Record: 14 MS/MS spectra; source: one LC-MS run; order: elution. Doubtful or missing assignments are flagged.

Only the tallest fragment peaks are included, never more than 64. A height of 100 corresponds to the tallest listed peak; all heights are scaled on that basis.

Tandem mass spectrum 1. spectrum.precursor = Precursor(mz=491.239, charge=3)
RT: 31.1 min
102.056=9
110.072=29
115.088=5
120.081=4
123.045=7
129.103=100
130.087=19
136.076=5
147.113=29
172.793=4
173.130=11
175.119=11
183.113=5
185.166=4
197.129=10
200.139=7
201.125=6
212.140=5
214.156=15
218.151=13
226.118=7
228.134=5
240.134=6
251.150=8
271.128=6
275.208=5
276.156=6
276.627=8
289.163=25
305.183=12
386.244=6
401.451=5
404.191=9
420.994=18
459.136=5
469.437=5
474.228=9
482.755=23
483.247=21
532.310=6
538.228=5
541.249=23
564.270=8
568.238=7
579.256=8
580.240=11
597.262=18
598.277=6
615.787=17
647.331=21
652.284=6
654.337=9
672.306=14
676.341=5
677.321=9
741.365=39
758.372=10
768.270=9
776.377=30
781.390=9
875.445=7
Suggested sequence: KSEDHVEN(+0.98)NLSAK (very likely); else KSEDHVENN(+0.98)LSAK (long shot)
The site of the modification is ambiguous.
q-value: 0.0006
Precursor neutral mass: 1470.695 Da
Annotated peaks, taking the likeliest candidate: 147.113 -> y1, 218.151 -> y2, 305.183 -> y3, 532.310 -> y5, 647.331 -> y6, 776.377 -> y7, 875.445 -> y8, 564.270 -> y10++, 672.306 -> y12++, 597.262 -> b5, 129.103 -> y1-H2O, 130.087 -> y1-NH3, 200.139 -> y2-H2O, 201.125 -> y2-NH3, 758.372 -> y7-H2O, 579.256 -> b5-H2O, 580.240 -> b5-NH3, 404.191 -> b7-H2O++, 102.056 -> E immonium, 110.072 -> H immonium

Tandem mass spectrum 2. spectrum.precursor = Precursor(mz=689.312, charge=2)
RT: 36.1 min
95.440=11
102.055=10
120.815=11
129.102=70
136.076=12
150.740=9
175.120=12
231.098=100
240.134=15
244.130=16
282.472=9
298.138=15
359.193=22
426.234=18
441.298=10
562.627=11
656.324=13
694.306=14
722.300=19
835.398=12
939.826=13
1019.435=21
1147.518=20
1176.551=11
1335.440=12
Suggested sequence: KDGEYEPAEKPD (very likely)
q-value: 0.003
Precursor neutral mass: 1376.609 Da
Annotated peaks: 231.098 -> y2, 359.193 -> y3, 656.324 -> y6, 244.130 -> b2, 722.300 -> b6, 1019.435 -> b9, 1147.518 -> b10, 694.306 -> a6, 298.138 -> EPA internal, 426.234 -> PAEK internal, 102.055 -> E immonium, 136.076 -> Y immonium

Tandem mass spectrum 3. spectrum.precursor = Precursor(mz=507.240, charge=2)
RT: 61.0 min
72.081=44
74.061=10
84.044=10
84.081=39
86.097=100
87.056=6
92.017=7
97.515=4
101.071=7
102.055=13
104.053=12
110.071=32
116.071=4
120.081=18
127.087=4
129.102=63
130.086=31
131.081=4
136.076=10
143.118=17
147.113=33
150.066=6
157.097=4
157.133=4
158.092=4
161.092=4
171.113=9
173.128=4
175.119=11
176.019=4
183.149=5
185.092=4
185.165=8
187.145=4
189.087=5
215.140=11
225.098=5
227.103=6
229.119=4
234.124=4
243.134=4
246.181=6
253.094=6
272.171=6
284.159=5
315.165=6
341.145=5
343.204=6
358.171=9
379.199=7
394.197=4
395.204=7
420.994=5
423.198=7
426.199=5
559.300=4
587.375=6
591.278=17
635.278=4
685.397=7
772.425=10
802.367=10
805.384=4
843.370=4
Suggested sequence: GLDHPDTMK (very likely)
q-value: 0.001
Precursor neutral mass: 1012.465 Da
Annotated peaks: 147.113 -> y1, 379.199 -> y3, 591.278 -> y5, 843.370 -> y7, 171.113 -> b2, 423.198 -> b4, 635.278 -> b6, 129.102 -> y1-H2O, 130.086 -> y1-NH3, 143.118 -> a2, 395.204 -> a4, 74.061 -> T immonium, 84.081 -> K-NH3 immonium, 86.097 -> L/I immonium, 104.053 -> M immonium, 110.071 -> H immonium

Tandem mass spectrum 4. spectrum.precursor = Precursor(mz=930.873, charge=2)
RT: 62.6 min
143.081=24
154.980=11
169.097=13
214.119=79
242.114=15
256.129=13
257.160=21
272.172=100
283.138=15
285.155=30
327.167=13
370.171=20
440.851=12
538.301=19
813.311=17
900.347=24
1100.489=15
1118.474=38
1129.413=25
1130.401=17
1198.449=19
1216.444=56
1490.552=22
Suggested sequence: AAAASSWSDNSGTESS(+79.97)PR (very likely)
Precursor neutral mass: 1859.731 Da
Annotated peaks: 272.172 -> y2, 813.311 -> y7, 900.347 -> y8, 1129.413 -> y10, 1216.444 -> y11, 143.081 -> b2, 214.119 -> b3, 285.155 -> b4, 1118.474 -> y11-H3PO4, 257.160 -> a4

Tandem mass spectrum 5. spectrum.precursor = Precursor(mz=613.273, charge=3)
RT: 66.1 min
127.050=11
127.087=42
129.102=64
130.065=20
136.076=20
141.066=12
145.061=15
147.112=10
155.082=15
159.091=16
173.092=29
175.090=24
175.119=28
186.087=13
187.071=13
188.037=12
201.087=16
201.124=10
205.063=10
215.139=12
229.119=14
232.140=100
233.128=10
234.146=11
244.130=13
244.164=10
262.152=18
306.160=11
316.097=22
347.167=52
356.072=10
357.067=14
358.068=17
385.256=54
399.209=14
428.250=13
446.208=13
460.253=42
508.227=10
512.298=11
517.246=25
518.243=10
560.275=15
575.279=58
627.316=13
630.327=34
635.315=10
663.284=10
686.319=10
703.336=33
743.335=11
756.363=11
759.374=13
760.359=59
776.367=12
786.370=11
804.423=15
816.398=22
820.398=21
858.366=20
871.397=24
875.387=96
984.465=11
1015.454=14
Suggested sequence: AMKDAIEGM(+15.99)N(+0.98)GQDLDGR (toss-up)
Precursor neutral mass: 1836.797 Da
Annotated peaks: 175.119 -> y1, 232.140 -> y2, 347.167 -> y3, 460.253 -> y4, 575.279 -> y5, 703.336 -> y6, 760.359 -> y7, 875.387 -> y8, 446.208 -> b4, 517.246 -> b5, 630.327 -> b6, 759.374 -> b7, 816.398 -> b8, 686.319 -> y6-NH3, 743.335 -> y7-NH3, 858.366 -> y8-NH3, 175.090 -> a2, 186.087 -> GQ internal, 187.071 -> DA internal, 201.124 -> DL-CO internal, 205.063 -> GM(+15.99) internal, 229.119 -> DL internal, 244.130 -> KD internal, 428.250 -> KDAI internal

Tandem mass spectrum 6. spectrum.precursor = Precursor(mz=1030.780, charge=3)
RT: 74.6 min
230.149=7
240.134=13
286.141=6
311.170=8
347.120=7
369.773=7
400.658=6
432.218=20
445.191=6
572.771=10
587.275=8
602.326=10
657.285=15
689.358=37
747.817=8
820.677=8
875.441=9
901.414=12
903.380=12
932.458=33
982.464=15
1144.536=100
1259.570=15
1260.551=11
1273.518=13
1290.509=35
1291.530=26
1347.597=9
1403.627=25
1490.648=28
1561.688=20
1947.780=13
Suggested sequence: TKENNNSN(+0.98)GNSEPAAASGSDPDGWSAVQER (likely); else TKENNN(+0.98)SNGNSEPAAASGSDPDGWSAVQER (long shot)
Precursor neutral mass: 3089.318 Da
Annotated peaks, taking the likeliest candidate: 432.218 -> y3, 602.326 -> y5, 689.358 -> y6, 875.441 -> y7, 932.458 -> y8, 1144.536 -> y10, 572.771 -> y10++, 1259.570 -> y11, 1403.627 -> y13, 1490.648 -> y14, 1561.688 -> y15, 230.149 -> b2, 587.275 -> b5, 903.380 -> b8, 1290.509 -> b12, 240.134 -> PAA internal, 311.170 -> PAAA internal, 347.120 -> SGSD internal

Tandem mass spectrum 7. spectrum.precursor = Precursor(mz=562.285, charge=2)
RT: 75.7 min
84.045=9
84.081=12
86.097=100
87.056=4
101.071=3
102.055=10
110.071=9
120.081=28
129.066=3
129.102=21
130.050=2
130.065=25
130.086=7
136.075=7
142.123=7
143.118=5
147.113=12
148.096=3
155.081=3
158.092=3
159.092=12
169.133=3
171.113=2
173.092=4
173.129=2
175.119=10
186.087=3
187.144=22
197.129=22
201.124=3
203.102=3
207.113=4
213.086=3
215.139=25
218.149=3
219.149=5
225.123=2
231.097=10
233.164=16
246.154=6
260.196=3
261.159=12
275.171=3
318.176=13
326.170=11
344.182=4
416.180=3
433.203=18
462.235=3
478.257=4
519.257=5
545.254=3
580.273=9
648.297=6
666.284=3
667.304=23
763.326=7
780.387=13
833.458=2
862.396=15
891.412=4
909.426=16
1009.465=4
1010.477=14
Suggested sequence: ITEISFN(+0.98)GNK (near certain)
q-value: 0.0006
Precursor neutral mass: 1122.555 Da
Annotated peaks: 147.113 -> y1, 261.159 -> y2, 318.176 -> y3, 433.203 -> y4, 580.273 -> y5, 667.304 -> y6, 780.387 -> y7, 909.426 -> y8, 1010.477 -> y9, 215.139 -> b2, 344.182 -> b3, 129.102 -> y1-H2O, 130.086 -> y1-NH3, 416.180 -> y4-NH3, 891.412 -> y8-H2O, 197.129 -> b2-H2O, 326.170 -> b3-H2O, 187.144 -> a2, 173.129 -> IS-CO internal, 201.124 -> IS internal, 203.102 -> TE-CO internal, 213.086 -> TE-H2O internal, 231.097 -> TE internal, 84.045 -> E-H2O immonium, 84.081 -> K-NH3 immonium, 86.097 -> L/I immonium, 87.056 -> N immonium, 102.055 -> E immonium, 120.081 -> F immonium

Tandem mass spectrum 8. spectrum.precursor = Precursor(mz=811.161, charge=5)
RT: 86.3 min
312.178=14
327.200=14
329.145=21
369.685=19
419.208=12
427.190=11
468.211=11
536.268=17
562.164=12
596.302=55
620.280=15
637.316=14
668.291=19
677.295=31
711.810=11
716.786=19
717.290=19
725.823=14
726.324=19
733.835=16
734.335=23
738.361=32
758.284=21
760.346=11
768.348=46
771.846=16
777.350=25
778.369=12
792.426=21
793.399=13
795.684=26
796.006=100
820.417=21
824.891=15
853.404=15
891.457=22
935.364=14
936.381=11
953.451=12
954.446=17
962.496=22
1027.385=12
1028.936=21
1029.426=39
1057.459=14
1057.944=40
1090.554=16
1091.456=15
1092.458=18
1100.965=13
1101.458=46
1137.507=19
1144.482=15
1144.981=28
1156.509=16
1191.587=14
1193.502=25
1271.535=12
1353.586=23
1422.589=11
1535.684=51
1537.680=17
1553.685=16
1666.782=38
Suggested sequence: KPTPGDPVDDDTDLSIPSSGPSGSYDHSASDTN(+0.98)TTSHHR (very likely)
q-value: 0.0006
Precursor neutral mass: 4050.769 Da
Annotated peaks: 312.178 -> y2, 536.268 -> y4, 637.316 -> y5, 738.361 -> y6, 369.685 -> y6++, 853.404 -> y7, 954.446 -> y8, 1156.509 -> y10, 726.324 -> y13++, 1029.426 -> y19++, 1057.944 -> y20++, 1101.458 -> y21++, 1144.981 -> y22++, 1193.502 -> y23++, 796.006 -> y23+++, 327.200 -> b3, 596.302 -> b6, 792.426 -> b8, 1137.507 -> b11, 1353.586 -> b13, 677.295 -> b13++, 733.835 -> b14++, 1553.685 -> b15, 777.350 -> b15++, 1666.782 -> b16, 620.280 -> y5-NH3, 1092.458 -> y21-H2O++, 668.291 -> b13-H2O++, 1535.684 -> b15-H2O, 768.348 -> b15-H2O++, 824.891 -> b16-H2O++, 329.145 -> PSSG internal, 468.211 -> PTPGD internal, 734.335 -> b14++ 13C

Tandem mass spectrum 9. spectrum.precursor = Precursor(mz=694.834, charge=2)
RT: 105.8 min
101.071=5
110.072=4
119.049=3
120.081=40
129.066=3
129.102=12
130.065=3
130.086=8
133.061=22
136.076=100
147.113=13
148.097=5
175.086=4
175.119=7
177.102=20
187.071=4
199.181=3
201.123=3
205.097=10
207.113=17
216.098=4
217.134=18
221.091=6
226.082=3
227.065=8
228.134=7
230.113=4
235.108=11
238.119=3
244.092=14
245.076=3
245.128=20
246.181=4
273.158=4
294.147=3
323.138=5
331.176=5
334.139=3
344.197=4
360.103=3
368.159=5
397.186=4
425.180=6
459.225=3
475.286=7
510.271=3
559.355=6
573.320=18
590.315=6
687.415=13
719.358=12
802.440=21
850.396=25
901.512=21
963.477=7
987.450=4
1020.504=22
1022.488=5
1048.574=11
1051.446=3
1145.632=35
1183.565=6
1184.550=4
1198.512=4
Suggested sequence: GFYGLMEDTQVK selected as M+1 (near certain)
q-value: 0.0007
Precursor neutral mass: 1387.653 Da (M+1 peak)
Annotated peaks: 147.113 -> y1, 246.181 -> y2, 475.286 -> y4, 590.315 -> y5, 719.358 -> y6, 850.396 -> y7, 963.477 -> y8, 1020.504 -> y9, 1183.565 -> y10, 205.097 -> b2, 368.159 -> b3, 425.180 -> b4, 129.102 -> y1-H2O, 130.086 -> y1-NH3, 177.102 -> a2, 397.186 -> a4, 221.091 -> YG internal, 227.065 -> ED-H2O internal, 228.134 -> QV internal, 230.113 -> TQ internal, 245.076 -> ED internal, 101.071 -> Q immonium, 120.081 -> F immonium, 136.076 -> Y immonium

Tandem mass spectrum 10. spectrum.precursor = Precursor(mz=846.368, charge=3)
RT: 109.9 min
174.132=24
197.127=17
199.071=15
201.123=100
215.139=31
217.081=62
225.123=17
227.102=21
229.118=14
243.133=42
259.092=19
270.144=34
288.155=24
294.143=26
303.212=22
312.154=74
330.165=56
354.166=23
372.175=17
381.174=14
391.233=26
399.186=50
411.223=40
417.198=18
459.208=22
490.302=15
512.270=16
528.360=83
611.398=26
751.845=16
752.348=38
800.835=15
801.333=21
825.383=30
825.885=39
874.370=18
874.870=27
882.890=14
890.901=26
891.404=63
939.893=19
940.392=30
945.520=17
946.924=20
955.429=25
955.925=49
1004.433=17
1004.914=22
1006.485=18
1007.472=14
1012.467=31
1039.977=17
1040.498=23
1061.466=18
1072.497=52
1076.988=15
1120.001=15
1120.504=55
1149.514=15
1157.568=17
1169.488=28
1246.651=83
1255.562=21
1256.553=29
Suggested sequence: SLSELEMFTEDGENMDT(+79.97)PKRK (very likely)
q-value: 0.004
Precursor neutral mass: 2536.082 Da
Annotated peaks: 303.212 -> y2, 528.360 -> y4, 800.835 -> y13++, 874.370 -> y14++, 939.893 -> y15++, 201.123 -> b2, 288.155 -> b3, 417.198 -> b4, 611.398 -> y5-H3PO4, 1157.568 -> y10-H3PO4, 751.845 -> y13-H3PO4++, 825.383 -> y14-H3PO4++, 890.901 -> y15-H3PO4++, 1120.001 -> y19-H3PO4++, 270.144 -> b3-H2O, 399.186 -> b4-H2O, 512.270 -> b5-H2O, 1149.514 -> b10-H2O, 312.154 -> LSE-H2O internal, 330.165 -> LSE internal, 354.166 -> ELE-H2O internal, 372.175 -> ELE internal, 459.208 -> SELE internal, 801.333 -> y13++ 13C, 825.885 -> y14-H3PO4++ 13C, 874.870 -> y14++ 13C, 940.392 -> y15++ 13C

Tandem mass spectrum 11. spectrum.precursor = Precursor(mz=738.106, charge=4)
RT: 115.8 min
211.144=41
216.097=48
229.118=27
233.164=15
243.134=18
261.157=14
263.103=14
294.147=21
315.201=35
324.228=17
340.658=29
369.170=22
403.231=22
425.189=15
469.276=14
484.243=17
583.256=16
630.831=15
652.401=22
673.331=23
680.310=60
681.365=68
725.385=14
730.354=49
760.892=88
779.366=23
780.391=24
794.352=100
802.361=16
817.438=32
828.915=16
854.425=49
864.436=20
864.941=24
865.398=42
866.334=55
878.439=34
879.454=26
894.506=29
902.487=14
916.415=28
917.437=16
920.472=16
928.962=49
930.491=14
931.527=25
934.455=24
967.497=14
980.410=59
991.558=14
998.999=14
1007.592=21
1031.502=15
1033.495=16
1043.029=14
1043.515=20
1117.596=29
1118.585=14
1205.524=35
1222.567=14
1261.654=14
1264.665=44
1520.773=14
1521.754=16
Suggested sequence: MAQM(+31.99)KEDPELKPILAEIDAGGPSAMM(+15.99)K (toss-up); else M(+31.99)AQMKEDPELKPILAEIDAGGPSAMM(+15.99)K (long shot); else M(+31.99)AQMKEDPELKPILAEIDAGGPSAM(+15.99)MK (long shot)
The site of the modification is ambiguous.
Precursor neutral mass: 2948.395 Da
Annotated peaks, taking the likeliest candidate: 294.147 -> y2, 425.189 -> y3, 583.256 -> y5, 680.310 -> y6, 340.658 -> y6++, 369.170 -> y7++, 794.352 -> y8, 865.398 -> y9, 980.410 -> y10, 1222.567 -> y12, 866.334 -> b7, 1205.524 -> b10, 828.915 -> b14++, 864.436 -> b15++, 928.962 -> b16++, 1043.029 -> b18++, 673.331 -> y7-CH4SO, 730.354 -> y8-CH4SO, 916.415 -> y10-CH4SO, 920.472 -> y18-H2O++, 324.228 -> PIL internal, 864.941 -> b15++ 13C

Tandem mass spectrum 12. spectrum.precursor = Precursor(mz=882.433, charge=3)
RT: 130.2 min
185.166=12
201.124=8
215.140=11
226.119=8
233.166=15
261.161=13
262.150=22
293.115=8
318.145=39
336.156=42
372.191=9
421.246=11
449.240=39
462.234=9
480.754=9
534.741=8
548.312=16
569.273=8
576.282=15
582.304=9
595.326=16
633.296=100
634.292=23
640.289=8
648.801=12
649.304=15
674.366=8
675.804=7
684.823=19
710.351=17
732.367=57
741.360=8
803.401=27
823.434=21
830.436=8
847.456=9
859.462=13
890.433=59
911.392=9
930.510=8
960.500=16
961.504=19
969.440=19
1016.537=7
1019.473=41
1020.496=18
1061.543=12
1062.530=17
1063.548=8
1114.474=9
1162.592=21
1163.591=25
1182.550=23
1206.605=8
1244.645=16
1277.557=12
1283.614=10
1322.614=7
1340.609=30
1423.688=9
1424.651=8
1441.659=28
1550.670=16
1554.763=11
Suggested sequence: QESDRHTDVLDAITTHLDIGSYR selected as M+3 (very likely)
Precursor neutral mass: 2644.277 Da (M+3 peak)
Annotated peaks: 595.326 -> y5, 710.351 -> y6, 823.434 -> y7, 960.500 -> y8, 480.754 -> y8++, 1061.543 -> y9, 1162.592 -> y10, 534.741 -> b9++, 648.801 -> b11++, 640.289 -> b11-NH3++, 675.804 -> b12-NH3++, 649.304 -> b11++ 13C, 961.504 -> y8 13C, 1163.591 -> y10 13C

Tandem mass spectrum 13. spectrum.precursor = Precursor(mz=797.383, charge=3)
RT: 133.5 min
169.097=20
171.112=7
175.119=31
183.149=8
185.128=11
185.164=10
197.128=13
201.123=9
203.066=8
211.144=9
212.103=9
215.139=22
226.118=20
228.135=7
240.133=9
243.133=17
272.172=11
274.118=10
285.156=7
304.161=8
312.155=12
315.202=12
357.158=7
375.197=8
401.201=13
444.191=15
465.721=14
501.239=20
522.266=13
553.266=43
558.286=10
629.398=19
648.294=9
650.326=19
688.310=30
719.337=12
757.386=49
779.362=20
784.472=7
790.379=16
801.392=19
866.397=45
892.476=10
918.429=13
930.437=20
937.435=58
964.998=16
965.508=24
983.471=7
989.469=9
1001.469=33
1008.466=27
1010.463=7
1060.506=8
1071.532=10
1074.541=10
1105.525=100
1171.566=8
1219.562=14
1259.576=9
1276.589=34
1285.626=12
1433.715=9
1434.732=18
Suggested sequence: PQMSPFLEALGNPAASEQFAER (near certain)
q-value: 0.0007
Precursor neutral mass: 2389.127 Da
Annotated peaks: 175.119 -> y1, 304.161 -> y2, 375.197 -> y3, 522.266 -> y4, 650.326 -> y5, 779.362 -> y6, 866.397 -> y7, 937.435 -> y8, 1008.466 -> y9, 1105.525 -> y10, 553.266 -> y10++, 1219.562 -> y11, 1276.589 -> y12, 226.118 -> b2, 357.158 -> b3, 444.191 -> b4, 688.310 -> b6, 801.392 -> b7, 930.437 -> b8, 1001.469 -> b9, 1285.626 -> b12, 983.471 -> b9-H2O, 169.097 -> PA internal, 171.112 -> LG internal, 185.128 -> AL internal, 212.103 -> NP internal, 215.139 -> LE-CO internal, 240.133 -> PAA internal, 243.133 -> LE internal, 285.156 -> LGN internal, 558.286 -> PFLEA internal

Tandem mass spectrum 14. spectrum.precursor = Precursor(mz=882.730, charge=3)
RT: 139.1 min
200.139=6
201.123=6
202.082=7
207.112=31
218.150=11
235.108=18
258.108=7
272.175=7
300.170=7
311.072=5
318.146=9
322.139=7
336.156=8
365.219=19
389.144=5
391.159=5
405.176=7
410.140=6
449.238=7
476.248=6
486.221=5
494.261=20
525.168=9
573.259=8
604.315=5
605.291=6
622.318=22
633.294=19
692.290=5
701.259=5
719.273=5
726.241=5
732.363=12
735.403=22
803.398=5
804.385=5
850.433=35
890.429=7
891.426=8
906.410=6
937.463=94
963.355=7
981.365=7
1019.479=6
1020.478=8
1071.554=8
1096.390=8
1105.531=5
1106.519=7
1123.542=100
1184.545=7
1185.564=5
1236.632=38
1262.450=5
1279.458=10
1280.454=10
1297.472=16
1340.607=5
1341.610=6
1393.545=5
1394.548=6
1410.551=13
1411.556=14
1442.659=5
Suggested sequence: SFSSYM(+15.99)M(+31.99)VDSNILWSDIQEFAK (very likely)
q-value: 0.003
Precursor neutral mass: 2645.168 Da
Annotated peaks: 218.150 -> y2, 365.219 -> y3, 494.261 -> y4, 622.318 -> y5, 735.403 -> y6, 850.433 -> y7, 937.463 -> y8, 1123.542 -> y9, 1236.632 -> y10, 235.108 -> b2, 322.139 -> b3, 719.273 -> b6, 981.365 -> b8, 1096.390 -> b9, 1297.472 -> b11, 1410.551 -> b12, 200.139 -> y2-H2O, 201.123 -> y2-NH3, 476.248 -> y4-H2O, 604.315 -> y5-H2O, 605.291 -> y5-NH3, 1105.531 -> y9-H2O, 1106.519 -> y9-NH3, 391.159 -> b4-H2O, 701.259 -> b6-H2O, 963.355 -> b8-H2O, 1279.458 -> b11-H2O, 1280.454 -> b11-NH3, 207.112 -> a2, 202.082 -> SN internal, 258.108 -> QE internal, 272.175 -> LW-CO internal, 300.170 -> LW internal, 311.072 -> M(+15.99)M(+31.99) internal, 389.144 -> WSD internal, 405.176 -> QEF internal, 410.140 -> M(+15.99)M(+31.99)V internal, 486.221 -> DIQE internal, 525.168 -> M(+15.99)M(+31.99)VD internal, 1411.556 -> b12 13C

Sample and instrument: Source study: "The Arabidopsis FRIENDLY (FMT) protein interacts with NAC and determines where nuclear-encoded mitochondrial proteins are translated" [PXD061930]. Sample from Arabidopsis thaliana. The study asks which proteins are near the Arabidopsis FRIENDLY (FMT) protein during translation, using TurboID proximity labelling. Seedlings expressing Turbo-FMT or the Turbo-YFP control were labelled with biotin, with or without prior cycloheximide to block translation. Biotinylated proteins were purified and identified by LC-MS/MS. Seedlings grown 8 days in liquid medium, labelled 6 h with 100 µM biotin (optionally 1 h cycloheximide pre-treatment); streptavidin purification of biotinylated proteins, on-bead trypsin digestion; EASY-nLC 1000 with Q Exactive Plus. Sample details: material: seedlings; time: 8 days growth, 6 h biotin labelling; medium: liquid medium; extract: streptavidin-purified biotinylated proteins, on-bead trypsin digest. Digestion: trypsin. The instrument was Q Exactive Plus.